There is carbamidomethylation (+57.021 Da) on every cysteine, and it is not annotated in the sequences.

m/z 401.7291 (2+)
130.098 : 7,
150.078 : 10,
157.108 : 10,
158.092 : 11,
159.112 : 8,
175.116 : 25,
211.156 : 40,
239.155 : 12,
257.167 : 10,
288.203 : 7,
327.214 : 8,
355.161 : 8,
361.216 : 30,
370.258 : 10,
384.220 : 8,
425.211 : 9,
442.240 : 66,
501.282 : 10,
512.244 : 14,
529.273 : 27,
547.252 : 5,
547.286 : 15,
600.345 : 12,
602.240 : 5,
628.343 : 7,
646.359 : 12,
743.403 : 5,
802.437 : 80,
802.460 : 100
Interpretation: RVADSVR, secure, 99%
Mods: none | Elemental formula: C32H59N13O11 | Mass error: -2.6 ppm | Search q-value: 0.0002 | Observed mass: 801.444 Da | Residues the ladder does not order: none
Explained peaks:
157.108 y1-H2O
158.092 y1-NH3
175.116 y1
239.155 b2-NH3
257.167 y2-NH3
327.214 b3
361.216 y3
425.211 b4-NH3
442.240 b4
501.282 a5
512.244 b5-NH3
529.273 b5
547.286 y5
600.345 a6
628.343 b6
646.359 y6
802.460 precursor

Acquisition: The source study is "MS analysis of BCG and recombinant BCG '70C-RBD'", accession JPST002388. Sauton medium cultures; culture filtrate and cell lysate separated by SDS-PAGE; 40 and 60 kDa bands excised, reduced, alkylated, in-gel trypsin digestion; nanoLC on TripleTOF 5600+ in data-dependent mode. The sample: organism: Mycobacterium bovis BCG; medium: Sauton medium; extract: SDS-PAGE gel band, in-gel trypsin digest. Proteolysis was carried out with trypsin. Spectra from TripleTOF 5600.